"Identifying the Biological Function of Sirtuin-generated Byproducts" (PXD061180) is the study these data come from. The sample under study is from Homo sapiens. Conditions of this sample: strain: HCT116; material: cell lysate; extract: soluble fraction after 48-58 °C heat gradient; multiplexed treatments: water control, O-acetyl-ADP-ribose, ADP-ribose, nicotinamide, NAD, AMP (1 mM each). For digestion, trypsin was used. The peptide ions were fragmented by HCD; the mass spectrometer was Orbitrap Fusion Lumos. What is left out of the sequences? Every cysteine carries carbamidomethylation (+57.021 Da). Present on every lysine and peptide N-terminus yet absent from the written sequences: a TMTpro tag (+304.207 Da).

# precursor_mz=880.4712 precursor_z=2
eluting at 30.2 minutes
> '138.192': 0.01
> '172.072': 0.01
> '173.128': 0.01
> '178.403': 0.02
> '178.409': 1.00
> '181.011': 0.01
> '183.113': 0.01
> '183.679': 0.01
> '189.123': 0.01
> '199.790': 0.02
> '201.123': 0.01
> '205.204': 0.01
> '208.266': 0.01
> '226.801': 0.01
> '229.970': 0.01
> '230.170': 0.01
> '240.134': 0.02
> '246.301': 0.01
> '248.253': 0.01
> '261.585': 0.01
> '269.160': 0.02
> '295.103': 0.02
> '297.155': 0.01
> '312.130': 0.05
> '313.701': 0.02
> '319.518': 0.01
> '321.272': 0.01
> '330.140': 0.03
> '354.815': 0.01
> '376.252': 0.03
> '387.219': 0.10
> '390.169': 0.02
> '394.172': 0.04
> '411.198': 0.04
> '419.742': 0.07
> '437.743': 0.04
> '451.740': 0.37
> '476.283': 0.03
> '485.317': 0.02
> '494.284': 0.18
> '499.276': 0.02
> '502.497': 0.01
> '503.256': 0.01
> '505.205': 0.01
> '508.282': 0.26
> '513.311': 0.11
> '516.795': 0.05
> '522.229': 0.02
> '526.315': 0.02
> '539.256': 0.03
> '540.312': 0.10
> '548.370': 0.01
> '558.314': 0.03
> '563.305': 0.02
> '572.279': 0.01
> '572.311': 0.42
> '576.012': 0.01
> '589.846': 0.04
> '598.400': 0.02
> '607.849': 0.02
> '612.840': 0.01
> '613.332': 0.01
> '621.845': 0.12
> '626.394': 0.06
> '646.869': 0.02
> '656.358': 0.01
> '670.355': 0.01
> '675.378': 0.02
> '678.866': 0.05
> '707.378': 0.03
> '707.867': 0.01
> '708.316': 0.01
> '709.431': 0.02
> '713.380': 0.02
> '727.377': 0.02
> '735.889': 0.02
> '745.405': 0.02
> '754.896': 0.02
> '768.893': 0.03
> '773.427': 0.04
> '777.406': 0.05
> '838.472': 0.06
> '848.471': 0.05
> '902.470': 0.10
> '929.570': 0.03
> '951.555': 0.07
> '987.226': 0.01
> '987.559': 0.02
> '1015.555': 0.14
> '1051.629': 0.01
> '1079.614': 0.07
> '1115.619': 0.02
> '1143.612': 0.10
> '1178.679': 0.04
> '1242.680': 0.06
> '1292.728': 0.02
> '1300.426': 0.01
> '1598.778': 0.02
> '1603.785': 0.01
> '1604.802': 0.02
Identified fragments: 189.12 = y2 +VA; 376.25 = b1 +A; 513.31 = b2 +H; 626.39 = b3 +L; 773.43 = b4 +M[+15.9949]; 902.47 = b5 +E; 1015.56 = b6 +I; 1143.61 = b7 +Q; 572.31 = b7++; 1242.68 = b8 +V; 621.85 = b8++; 678.87 = b9++ +N; 707.38 = b10++ +G; 735.89 = b11++ +G; 727.38 = y8-H2O; 709.43 = b4-CH4SO; 838.47 = b5-CH4SO; 951.56 = b6-CH4SO; 1079.61 = b7-CH4SO; 563.31 = b7-H2O++; 1178.68 = b8-CH4SO; 612.84 = b8-H2O++; 613.33 = b8-NH3++; 1292.73 = b9-CH4SO; 670.36 = b9-NH3++; 777.41 = b12-H2O++; 485.32 = a2; 598.40 = a3; 987.56 = a6; 1115.62 = a7; 848.47 = precursor-CH4SO++; 330.14 = int. NGGT; 390.17 = int. LM[+15.9949]E; 503.26 = int. LM[+15.9949]EI
Best match: AHLM[+15.9949]EIQVNGGTVA
P(correct): 99%
Modified residues: oxidation on M4 | Formula: C69[13C]7H127N19[15N]2O24S | Error: +1.1 ppm | Explained intensity: 37% | Protein match: Large ribosomal subunit protein uL3 (RPL3, P39023) | Protein positions: 178-191 | Organism: Homo sapiens | Termini: one end was not made by the enzyme | Order not fixed by the main ion series: V13-A14